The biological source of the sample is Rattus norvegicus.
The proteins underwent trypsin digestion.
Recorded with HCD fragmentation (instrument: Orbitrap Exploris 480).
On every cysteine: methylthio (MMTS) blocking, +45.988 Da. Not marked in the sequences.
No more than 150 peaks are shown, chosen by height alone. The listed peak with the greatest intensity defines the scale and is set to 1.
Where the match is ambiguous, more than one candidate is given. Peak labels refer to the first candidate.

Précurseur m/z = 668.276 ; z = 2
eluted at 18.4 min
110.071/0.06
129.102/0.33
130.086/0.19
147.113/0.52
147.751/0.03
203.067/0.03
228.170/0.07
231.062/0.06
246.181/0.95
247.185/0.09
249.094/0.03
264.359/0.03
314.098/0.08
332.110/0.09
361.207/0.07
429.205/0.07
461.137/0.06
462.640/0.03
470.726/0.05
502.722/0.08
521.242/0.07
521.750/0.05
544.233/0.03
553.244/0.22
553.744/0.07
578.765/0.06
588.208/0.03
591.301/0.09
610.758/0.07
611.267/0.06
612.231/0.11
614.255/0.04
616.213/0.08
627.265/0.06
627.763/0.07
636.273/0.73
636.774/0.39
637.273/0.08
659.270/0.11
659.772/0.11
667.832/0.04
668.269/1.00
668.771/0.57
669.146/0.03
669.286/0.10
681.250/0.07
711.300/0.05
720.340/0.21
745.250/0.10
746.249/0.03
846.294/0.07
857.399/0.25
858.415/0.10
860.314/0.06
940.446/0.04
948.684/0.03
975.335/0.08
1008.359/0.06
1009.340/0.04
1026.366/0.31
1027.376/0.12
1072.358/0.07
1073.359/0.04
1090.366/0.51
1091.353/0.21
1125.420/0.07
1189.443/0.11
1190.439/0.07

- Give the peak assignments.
  147.11: y1; 246.18: y2; 361.21: y3; 591.30: y5; 720.34: y6; 857.40: y7; 429.21: y7^2; 502.72: y8^2; 553.24: y9^2; 610.76: y10^2; 231.06: b2; 332.11: b3; 745.25: b6; 846.29: b7; 975.34: b8; 1090.37: b9; 1189.44: b10; 129.10: y1-H2O; 130.09: y1-NH3; 228.17: y2-H2O; 470.73: y8-CH4SO^2; 521.24: y9-CH4SO^2; 544.23: y9-H2O^2; 314.10: b3-H2O; 461.14: b4-H2O; 681.25: b6-CH4SO; 1026.37: b9-CH4SO; 1072.36: b9-H2O; 203.07: a2; 636.27: precursor-CH4SO^2; 659.27: precursor-H2O^2; 668.27: precursor^2; 110.07: H immonium; 247.19: y2 13C; 553.74: y9^2 13C; 636.77: precursor-CH4SO^2 13C; 637.27: precursor-CH4SO^2 13C2; 659.77: precursor-H2O^2 13C; 668.77: precursor^2 13C; 746.25: b6 13C; 1027.38: b9-CH4SO 13C; 1073.36: b9-H2O 13C; 1190.44: b10 13C

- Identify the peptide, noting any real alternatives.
  1) DDTM(ox)HETEDVK - very high, 99%

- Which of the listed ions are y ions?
  y1, y2, y3, y5, y6, y7, y8, y9 and y10.

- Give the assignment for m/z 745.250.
  Peak m/z 745.250 -> b6: the first 6 residues (DDTMHE), charge 1+.